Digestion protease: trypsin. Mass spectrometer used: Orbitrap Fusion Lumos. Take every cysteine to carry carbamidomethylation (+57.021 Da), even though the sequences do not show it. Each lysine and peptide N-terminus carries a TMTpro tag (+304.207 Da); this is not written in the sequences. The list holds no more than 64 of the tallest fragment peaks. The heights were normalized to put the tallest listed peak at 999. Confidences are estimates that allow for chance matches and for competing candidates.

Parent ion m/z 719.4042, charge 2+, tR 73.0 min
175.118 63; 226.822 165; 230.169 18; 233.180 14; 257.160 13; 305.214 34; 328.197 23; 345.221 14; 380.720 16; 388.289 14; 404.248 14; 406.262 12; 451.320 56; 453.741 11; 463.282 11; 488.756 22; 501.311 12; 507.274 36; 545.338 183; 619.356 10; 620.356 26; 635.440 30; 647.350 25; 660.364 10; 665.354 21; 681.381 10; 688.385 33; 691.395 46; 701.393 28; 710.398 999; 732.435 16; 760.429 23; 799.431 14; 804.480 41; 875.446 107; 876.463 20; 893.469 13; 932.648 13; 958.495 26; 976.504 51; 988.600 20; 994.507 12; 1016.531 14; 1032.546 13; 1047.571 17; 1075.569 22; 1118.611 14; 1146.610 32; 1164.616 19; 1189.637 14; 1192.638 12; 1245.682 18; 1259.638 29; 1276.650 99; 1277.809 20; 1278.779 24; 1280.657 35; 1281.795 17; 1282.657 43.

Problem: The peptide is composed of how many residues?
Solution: 10 residues in total.

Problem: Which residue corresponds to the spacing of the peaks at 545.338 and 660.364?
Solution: The gap amounts to 115.026; the matching residue is aspartate (D) at residue mass 115.027.

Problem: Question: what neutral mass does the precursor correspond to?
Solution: (m/z − 1.00728) × 2 = 1436.794 Da.

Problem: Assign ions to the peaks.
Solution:
175.12,y1 +R
345.22,y3 +AV
545.34,y5 +TV
660.36,y6 +D
1032.55,y9 +GW[Oxidation]L
406.26,b1 +T
463.28,b2 +G
665.35,b3 +W[Oxidation]
893.47,b5 +LD
994.51,b6 +T
1164.62,b8 +VA
257.16,y2-17
328.20,y3-17
958.50,y8-17
647.35,b3-18
760.43,b4-18
875.45,b5-18
976.50,b6-18
1075.57,b7-18
1146.61,b8-18
1245.68,b9-18
710.40,precursor-18^2
305.21,intact tag

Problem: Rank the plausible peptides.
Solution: TGW[Oxidation]LDTVAVR (fairly confident)

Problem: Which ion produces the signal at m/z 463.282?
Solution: The ion at m/z 463.282 is b2, corresponding to the first 2 residues (TG), charge 1+.

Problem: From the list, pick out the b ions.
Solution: b1, b2, b3, b5, b6 and b8.

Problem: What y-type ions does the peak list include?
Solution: y1, y3, y5, y6 and y9.

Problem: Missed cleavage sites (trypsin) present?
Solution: Missed sites: 0.